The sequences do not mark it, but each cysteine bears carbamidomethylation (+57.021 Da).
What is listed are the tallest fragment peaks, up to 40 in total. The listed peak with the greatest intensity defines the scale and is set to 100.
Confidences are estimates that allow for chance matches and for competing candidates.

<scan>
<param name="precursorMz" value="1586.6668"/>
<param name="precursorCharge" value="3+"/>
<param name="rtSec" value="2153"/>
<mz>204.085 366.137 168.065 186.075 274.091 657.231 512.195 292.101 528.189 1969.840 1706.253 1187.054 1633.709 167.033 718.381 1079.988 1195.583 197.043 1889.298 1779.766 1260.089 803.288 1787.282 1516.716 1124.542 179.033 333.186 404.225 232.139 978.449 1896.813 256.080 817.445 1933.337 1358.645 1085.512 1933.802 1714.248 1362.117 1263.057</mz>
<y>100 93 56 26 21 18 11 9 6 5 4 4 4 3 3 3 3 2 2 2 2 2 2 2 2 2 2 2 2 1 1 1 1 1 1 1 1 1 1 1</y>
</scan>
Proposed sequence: ITPNNN(+2586.92)GTYACFVSNLATGR with an M+1 precursor 90%
PTMs: an N-glycan of composition HexNAc5Hex7Fuc1NeuAc1 on N6
Elemental formula: C191H306N34O103S
Calculated mass: 4755.9473 Da
Backbone bonds with an ion: 10 of 19
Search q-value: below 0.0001
Observed mass: 4756.979 Da (M+1 peak)
Fragment annotation: 232.139 is y2 +GR; 333.186 is y3 +T; 404.225 is y4 +A; 718.381 is y7 +SNL; 817.445 is y8 +V; 1124.542 is y10 +CF; 1195.583 is y11 +A; 1358.645 is y12 +Y; 1516.716 is y14 +GT; 978.449 is y18++; 168.065 is HexNAc-2H2O; 186.075 is HexNAc-H2O; 204.085 is HexNAc; 274.091 is NeuAc-H2O; 292.101 is NeuAc; 366.137 is HexHexNAc; 512.195 is HexHexNAcFuc; 528.189 is Hex2HexNAc; 657.231 is HexHexNAcNeuAc; 1085.512 is Y0++; 1187.054 is Y1++; 1260.089 is Y1+Fuc++

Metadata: Proteins were proteolysed with trypsin. Fragmentation by HCD.